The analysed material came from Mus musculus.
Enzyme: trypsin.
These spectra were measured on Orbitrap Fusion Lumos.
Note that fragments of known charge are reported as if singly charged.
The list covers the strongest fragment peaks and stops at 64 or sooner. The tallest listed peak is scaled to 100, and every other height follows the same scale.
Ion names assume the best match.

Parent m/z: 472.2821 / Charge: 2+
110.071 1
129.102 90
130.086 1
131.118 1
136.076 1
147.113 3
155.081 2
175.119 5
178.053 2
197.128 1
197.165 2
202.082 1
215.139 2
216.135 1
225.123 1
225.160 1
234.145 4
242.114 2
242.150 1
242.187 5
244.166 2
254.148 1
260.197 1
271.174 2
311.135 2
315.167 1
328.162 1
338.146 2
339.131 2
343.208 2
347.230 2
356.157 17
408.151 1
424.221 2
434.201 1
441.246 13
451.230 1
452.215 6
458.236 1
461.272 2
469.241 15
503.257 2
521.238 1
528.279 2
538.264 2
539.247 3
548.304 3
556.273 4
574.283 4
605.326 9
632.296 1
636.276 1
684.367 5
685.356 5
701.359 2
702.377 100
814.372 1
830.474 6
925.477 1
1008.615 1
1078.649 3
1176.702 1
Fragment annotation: y1-H2O 129.102, y1-NH3 130.086, y1 147.113, int PG 155.081, int SN 202.082, y2-H2O 216.135, b2-NH3 225.160, y2 234.145, int PGS 242.114, b5^2 242.150, b2 242.187, int SNI 315.167, y3 347.230, int PGSN 356.157, y4 461.272, int PGSNI 469.241, y5 548.304, int PGSNIS 556.273, y6 605.326, y7-H2O 684.367, y7-NH3 685.356, y7 702.377, y8 830.474
Suggested sequence: IKPGSNISK
Chance of being right: 99%
Modified residues: none
Calculated mass: 942.5498 Da
Precursor error: -0.2 ppm
Intensity explained: 77%
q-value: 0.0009
Protein match: Putative helicase MOV-10 (Mov10, P23249)
Protein positions: 93-101
Measured neutral mass: 942.550 Da
Order not shown by the fragments: none